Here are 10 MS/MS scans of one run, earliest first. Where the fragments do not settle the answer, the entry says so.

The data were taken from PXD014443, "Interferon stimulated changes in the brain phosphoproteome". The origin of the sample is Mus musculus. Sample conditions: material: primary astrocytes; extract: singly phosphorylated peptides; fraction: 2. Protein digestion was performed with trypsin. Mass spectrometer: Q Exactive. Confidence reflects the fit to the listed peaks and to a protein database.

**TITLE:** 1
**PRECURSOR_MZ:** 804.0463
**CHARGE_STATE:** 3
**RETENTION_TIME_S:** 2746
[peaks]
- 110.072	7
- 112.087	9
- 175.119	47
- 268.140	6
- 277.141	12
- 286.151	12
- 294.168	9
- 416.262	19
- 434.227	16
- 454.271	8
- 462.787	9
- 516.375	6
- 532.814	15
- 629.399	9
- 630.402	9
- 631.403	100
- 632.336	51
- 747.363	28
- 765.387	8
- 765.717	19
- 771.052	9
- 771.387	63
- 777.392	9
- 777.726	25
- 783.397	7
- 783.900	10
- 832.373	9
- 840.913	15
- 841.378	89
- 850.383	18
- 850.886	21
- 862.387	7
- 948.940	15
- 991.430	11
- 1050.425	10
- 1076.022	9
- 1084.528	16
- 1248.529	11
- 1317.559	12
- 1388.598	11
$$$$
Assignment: [iTRAQ4plex]-K[iTRAQ4plex]VDHRAS[Phospho]GAEEDDSELQR
Est. probability: 99%
Runners-up: none found
Explained intensity: 74%
Backbone bonds with an ion: 10 of 17
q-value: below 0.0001
From protein: Nuclear cap-binding protein subunit 3 (Ncbp3, Q8BZR9)
Protein's organism: Mus musculus
Annotation: 110.072 H immonium, 112.087 R-NH3 immonium, 175.119 y1, 286.151 y2-NH3, 294.168 int. HR, 416.262 y3, 454.271 b5-NH3++, 462.787 b5++, 516.375 b2, 532.814 b7-H3PO4++, 631.403 b3, 632.336 y5, 747.363 y6, 771.387 precursor-H3PO4+++, 783.397 b12-H3PO4++, 783.900 b12-H3PO4++ M+1, 840.913 b13-H3PO4++, 841.378 y15-H3PO4++, 862.387 y7, 948.940 b15-H3PO4++, 991.430 y8, 1248.529 y11, 1317.559 y12-H3PO4, 1388.598 y13-H3PO4

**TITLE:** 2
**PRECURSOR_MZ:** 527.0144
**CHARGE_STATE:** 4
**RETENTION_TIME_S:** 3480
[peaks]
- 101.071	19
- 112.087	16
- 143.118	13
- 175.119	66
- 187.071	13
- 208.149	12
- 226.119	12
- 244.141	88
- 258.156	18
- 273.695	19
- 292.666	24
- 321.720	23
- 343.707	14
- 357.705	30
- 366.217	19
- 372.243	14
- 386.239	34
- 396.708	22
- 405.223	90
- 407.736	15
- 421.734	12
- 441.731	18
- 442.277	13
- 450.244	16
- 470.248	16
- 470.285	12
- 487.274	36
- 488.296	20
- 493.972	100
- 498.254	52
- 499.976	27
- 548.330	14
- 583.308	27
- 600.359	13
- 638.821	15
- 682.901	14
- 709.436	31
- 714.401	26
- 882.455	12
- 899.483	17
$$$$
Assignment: [iTRAQ4plex]-RADLNQGIGEPQS[Phospho]PSRR
Est. probability: 90%
Runners-up: [iTRAQ4plex]-RADLNQGIGEPQSPS[Phospho]RR (10%)
The fragments leave the site open.
Explained intensity: 59%
Backbone bonds with an ion: 7 of 16
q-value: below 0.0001
From protein: EF-hand domain-containing protein D2 (Efhd2, Q9D8Y0)
Protein's organism: Mus musculus
Annotation (best match): 101.071 Q immonium, 112.087 R-NH3 immonium, 175.119 y1, 187.071 int. AD, 226.119 int. PQ, 244.141 b3++, 258.156 y4++, 292.666 y5-H3PO4++, 357.705 b5++, 405.223 y7-H3PO4++, 421.734 b6++, 441.731 b7-NH3++, 450.244 b7++, 470.248 b3-NH3, 487.274 b3, 498.254 y9-H3PO4++, 583.308 y11-H3PO4++, 600.359 b4, 714.401 b5, 882.455 b7-NH3, 899.483 b7

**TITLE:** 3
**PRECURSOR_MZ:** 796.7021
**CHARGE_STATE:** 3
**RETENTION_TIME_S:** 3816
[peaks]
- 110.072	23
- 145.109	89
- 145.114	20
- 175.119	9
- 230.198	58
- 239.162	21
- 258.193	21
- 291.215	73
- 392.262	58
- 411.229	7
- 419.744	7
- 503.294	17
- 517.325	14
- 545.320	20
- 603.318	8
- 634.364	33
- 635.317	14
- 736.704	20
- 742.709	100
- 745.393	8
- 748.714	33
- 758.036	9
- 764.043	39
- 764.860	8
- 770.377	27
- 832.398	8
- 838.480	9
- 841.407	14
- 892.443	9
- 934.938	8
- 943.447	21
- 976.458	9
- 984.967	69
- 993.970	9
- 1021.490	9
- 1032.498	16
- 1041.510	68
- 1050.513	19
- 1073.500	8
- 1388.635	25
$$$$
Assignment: [iTRAQ4plex]-IM[Oxidation]GFHRPGSGS[Phospho]EEENQTK[iTRAQ4plex]
Est. probability: 70%
Runners-up: [iTRAQ4plex]-IM[Oxidation]GFHRPGS[Phospho]GSEEENQTK[iTRAQ4plex] (30%)
The fragments leave the site open.
From protein: Guided entry of tail-anchored proteins factor CAMLG (Camlg, P49070)
Protein's organism: Mus musculus
Annotation (best match): 110.072 H immonium, 145.109 cleaved tag, 230.198 a1, 258.193 b1, 291.215 y1, 392.262 y2, 503.294 y3-NH3, 545.320 b4-CH4SO, 634.364 y4, 635.317 b11-H3PO4++, 745.393 y5-H2O, 764.043 precursor-H3PO4+++, 838.480 b6-CH4SO, 841.407 y14-H3PO4++, 892.443 y6, 943.447 y16-H3PO4++, 1021.490 y7, 1388.635 y12-H3PO4

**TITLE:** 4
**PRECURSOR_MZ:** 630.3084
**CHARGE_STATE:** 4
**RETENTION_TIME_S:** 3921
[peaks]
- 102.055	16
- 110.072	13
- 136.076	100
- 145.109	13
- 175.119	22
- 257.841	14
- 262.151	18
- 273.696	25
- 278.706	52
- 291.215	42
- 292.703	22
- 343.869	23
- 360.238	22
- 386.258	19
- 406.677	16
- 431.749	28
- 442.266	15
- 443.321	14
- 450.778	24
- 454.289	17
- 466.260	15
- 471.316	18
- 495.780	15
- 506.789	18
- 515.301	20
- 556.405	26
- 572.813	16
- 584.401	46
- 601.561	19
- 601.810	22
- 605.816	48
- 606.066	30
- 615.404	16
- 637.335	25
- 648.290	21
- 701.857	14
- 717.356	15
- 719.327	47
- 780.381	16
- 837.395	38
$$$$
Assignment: [iTRAQ4plex]-RGLLYDS[Phospho]SEEDEERPARK[iTRAQ4plex]
Est. probability: 75%
Runners-up: [iTRAQ4plex]-RGLLYDSS[Phospho]EEDEERPARK[iTRAQ4plex] (25%)
The fragments leave the site open.
From protein: DNA replication licensing factor MCM2 (Mcm2, P97310)
Protein's organism: Mus musculus
Annotation (best match): 102.055 E immonium, 136.076 Y immonium, 145.109 cleaved tag, 257.841 y5+++, 291.215 y1, 292.703 b4++, 343.869 y7+++, 386.258 y5++, 431.749 b6++, 442.266 y6-NH3++, 443.321 a3, 450.778 y6++, 454.289 b3-NH3, 466.260 b7-H3PO4++, 471.316 b3, 506.789 y7-NH3++, 515.301 y7++, 556.405 a4, 572.813 y8++, 584.401 b4, 605.816 precursor-H3PO4++++, 606.066 precursor-H3PO4++++ M+1, 615.404 y4, 637.335 y9++, 701.857 y10++, 837.395 y13-H3PO4++

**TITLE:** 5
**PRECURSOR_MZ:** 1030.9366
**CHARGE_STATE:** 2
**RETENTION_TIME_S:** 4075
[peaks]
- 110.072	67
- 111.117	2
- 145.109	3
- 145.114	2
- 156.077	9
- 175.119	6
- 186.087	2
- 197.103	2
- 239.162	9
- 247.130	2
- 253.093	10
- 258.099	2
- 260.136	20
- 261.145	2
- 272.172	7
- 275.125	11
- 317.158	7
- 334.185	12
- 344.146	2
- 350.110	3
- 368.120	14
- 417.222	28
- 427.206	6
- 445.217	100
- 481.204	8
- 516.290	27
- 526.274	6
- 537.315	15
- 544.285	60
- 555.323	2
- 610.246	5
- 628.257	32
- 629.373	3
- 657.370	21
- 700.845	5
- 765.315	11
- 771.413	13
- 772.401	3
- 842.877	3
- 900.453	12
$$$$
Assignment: [iTRAQ4plex]-DGQVINETS[Phospho]QHHDDLE
Est. probability: 50%
Runners-up: [iTRAQ4plex]-DGQVINET[Phospho]SQHHDDLE (50%)
The fragments leave the site open.
From protein: Vimentin (Vim, P20152)
Protein's organism: Mus musculus
Annotation (best match): 110.072 H immonium, 145.109 cleaved tag, 186.087 int. GQ, 247.130 int. HH-CO, 253.093 int. HD, 260.136 b1, 261.145 y2, 275.125 int. HH, 317.158 b2, 344.146 int. DDL, 368.120 int. HDD, 417.222 a3, 427.206 b3-H2O, 445.217 b3, 481.204 int. HDDL, 516.290 a4, 526.274 b4-H2O, 544.285 b4, 610.246 y5-H2O, 628.257 y5, 629.373 a5, 657.370 b5, 765.315 y6, 771.413 b6, 900.453 b7

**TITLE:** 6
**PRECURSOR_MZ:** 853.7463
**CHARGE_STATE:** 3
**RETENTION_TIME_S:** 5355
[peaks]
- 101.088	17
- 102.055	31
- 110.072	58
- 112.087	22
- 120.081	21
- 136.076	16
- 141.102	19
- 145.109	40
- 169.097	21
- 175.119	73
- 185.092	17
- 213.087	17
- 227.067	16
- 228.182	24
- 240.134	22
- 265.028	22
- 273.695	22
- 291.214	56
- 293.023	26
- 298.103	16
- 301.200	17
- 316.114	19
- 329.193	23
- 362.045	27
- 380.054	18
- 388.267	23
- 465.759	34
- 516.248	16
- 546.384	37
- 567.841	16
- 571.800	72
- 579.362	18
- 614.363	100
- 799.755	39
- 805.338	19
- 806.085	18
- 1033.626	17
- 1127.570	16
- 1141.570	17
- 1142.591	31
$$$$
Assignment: [iTRAQ4plex]-RS[Phospho]SSSSTEM[Oxidation]MTTFK[iTRAQ4plex]PALSAR
Est. probability: 15%
Runners-up: [iTRAQ4plex]-RS[Phospho]SSSSTEMM[Oxidation]TTFK[iTRAQ4plex]PALSAR (10%); [iTRAQ4plex]-RSS[Phospho]SSSTEM[Oxidation]MTTFK[iTRAQ4plex]PALSAR (10%); [iTRAQ4plex]-RSSS[Phospho]SSTEM[Oxidation]MTTFK[iTRAQ4plex]PALSAR (10%)
The fragments leave the site open.
Annotation (best match): 102.055 E immonium, 112.087 R-NH3 immonium, 120.081 F immonium, 145.109 cleaved tag, 175.119 y1, 567.841 y9++, 614.363 y6, 1033.626 y8

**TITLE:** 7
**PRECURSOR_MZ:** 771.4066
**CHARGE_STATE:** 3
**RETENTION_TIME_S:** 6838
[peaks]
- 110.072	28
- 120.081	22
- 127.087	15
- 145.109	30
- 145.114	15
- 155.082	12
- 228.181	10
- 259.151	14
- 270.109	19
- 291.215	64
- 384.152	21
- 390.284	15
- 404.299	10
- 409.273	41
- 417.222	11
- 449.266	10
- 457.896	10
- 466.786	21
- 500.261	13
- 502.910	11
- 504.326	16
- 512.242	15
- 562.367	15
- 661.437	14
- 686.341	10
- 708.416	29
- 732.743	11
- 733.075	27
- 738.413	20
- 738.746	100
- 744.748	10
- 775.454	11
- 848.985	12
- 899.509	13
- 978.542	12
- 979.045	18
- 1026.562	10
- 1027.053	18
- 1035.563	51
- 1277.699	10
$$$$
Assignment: [iTRAQ4plex]-NSATFK[iTRAQ4plex]S[Phospho]FEDRVGTIK[iTRAQ4plex]
Est. probability: 98%
Runners-up: none found
Explained intensity: 53%
Backbone bonds with an ion: 8 of 15
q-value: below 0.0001
From protein: Tumor protein D54 (Tpd52l2, Q9CYZ2)
Protein's organism: Mus musculus
Annotation: 120.081 F immonium, 145.109 cleaved tag, 259.151 b1, 291.215 y1, 404.299 y2, 409.273 y6++, 417.222 b3, 466.786 y7++, 500.261 b4-H2O, 562.367 y4, 661.437 y5, 738.746 precursor-H3PO4+++, 775.454 y11-H3PO4++, 848.985 y12-H3PO4++, 899.509 y13-H3PO4++, 978.542 y15-H3PO4++, 979.045 y15-H3PO4++ M+1, 1277.699 y10-H3PO4

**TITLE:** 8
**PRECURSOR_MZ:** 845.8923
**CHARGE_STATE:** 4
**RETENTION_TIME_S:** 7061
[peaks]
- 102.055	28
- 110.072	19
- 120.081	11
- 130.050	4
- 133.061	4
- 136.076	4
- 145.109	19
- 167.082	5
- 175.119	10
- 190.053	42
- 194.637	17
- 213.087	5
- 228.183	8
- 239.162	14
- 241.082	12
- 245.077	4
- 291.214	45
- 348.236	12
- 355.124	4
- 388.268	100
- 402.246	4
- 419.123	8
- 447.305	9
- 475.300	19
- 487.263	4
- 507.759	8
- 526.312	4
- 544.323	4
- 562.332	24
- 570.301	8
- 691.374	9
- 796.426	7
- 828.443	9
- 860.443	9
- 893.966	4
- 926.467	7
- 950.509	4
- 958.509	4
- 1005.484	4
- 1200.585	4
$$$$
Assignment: [Acetyl]-M[Oxidation]NDVSQK[iTRAQ4plex]AEIK[iTRAQ4plex]EMLAS[Phospho]DDEEESSPK[iTRAQ4plex]
Est. probability: 85%
Runners-up: none found
Explained intensity: 65%
Backbone bonds with an ion: 9 of 24
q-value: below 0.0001
From protein: Nexilin (Nexn, Q7TPW1)
Protein's organism: Mus musculus
Annotation: 102.055 E immonium, 145.109 cleaved tag, 190.053 b1, 194.637 y2++, 245.077 int. DE, 291.214 y1, 355.124 b3-CH4SO, 388.268 y2, 402.246 int. K[iTRAQ4plex]E, 419.123 b3, 475.300 y3, 544.323 y4-H2O, 562.332 y4, 691.374 y5, 860.443 b12++, 1005.484 b7

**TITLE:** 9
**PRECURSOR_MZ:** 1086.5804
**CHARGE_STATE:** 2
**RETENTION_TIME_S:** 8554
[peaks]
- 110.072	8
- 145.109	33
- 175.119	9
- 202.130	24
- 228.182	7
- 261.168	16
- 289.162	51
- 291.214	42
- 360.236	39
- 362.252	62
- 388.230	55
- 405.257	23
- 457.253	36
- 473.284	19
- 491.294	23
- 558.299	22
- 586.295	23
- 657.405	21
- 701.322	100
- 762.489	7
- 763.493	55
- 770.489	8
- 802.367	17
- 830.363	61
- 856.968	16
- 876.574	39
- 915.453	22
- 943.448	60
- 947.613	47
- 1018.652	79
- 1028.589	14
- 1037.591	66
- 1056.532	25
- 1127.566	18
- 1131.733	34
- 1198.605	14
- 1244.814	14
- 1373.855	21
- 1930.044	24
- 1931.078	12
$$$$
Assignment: [iTRAQ4plex]-GSVS[Phospho]EDELIAAIK[iTRAQ4plex]EAK[iTRAQ4plex]
Est. probability: 99%
Runners-up: none found
Explained intensity: 85%
Backbone bonds with an ion: 13 of 15
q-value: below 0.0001
From protein: Reticulon-1 (Rtn1, Q8K0T0)
Protein's organism: Mus musculus
Annotation: 145.109 cleaved tag, 202.130 b1, 261.168 a2, 289.162 b2, 291.214 y1, 360.236 a3, 362.252 y2, 388.230 b3, 457.253 b4-H3PO4, 473.284 y3-H2O, 491.294 y3, 586.295 b5-H3PO4, 701.322 b6-H3PO4, 763.493 y4, 830.363 b7-H3PO4, 856.968 b14-H3PO4++, 876.574 y5, 943.448 b8-H3PO4, 947.613 y6, 1018.652 y7, 1037.591 precursor-H3PO4++, 1056.532 b9-H3PO4, 1127.566 b10-H3PO4, 1131.733 y8, 1198.605 b11-H3PO4, 1244.814 y9, 1373.855 y10

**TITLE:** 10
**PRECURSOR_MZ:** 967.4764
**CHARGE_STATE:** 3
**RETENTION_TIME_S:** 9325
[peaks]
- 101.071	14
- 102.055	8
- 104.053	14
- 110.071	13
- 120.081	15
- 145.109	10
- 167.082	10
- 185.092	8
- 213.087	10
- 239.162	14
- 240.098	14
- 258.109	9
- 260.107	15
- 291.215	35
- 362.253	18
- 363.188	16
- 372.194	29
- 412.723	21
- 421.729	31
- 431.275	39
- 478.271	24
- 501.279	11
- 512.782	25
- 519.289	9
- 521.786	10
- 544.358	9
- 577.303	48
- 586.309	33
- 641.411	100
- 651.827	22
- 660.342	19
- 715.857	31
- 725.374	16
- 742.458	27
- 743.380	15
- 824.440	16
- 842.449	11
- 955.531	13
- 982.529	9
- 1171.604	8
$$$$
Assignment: [iTRAQ4plex]-SSISHSVLSEMQMIEQETPLS[Phospho]AK[iTRAQ4plex]
Est. probability: 99%
Runners-up: none found
Explained intensity: 89%
Backbone bonds with an ion: 10 of 22
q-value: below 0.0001
From protein: ADP-ribosylation factor GTPase-activating protein 2 (Arfgap2, Q99K28)
Protein's organism: Mus musculus
Annotation: 101.071 Q immonium, 102.055 E immonium, 104.053 M immonium, 110.071 H immonium, 145.109 cleaved tag, 240.098 int. EQ-H2O, 258.109 int. EQ, 260.107 int. MQ, 291.215 y1, 362.253 y2, 363.188 b6-H2O++, 372.194 b6++, 412.723 b7-H2O++, 421.729 b7++, 431.275 y3-H3PO4, 478.271 b8++, 501.279 b4-H2O, 512.782 b9-H2O++, 519.289 b4, 521.786 b9++, 544.358 y4-H3PO4, 577.303 b10-H2O++, 586.309 b10++, 641.411 y5-H3PO4, 651.827 b11++, 715.857 b12++, 725.374 b6-H2O, 742.458 y6-H3PO4, 743.380 b6, 824.440 b7-H2O, 842.449 b7, 955.531 b8, 1171.604 b10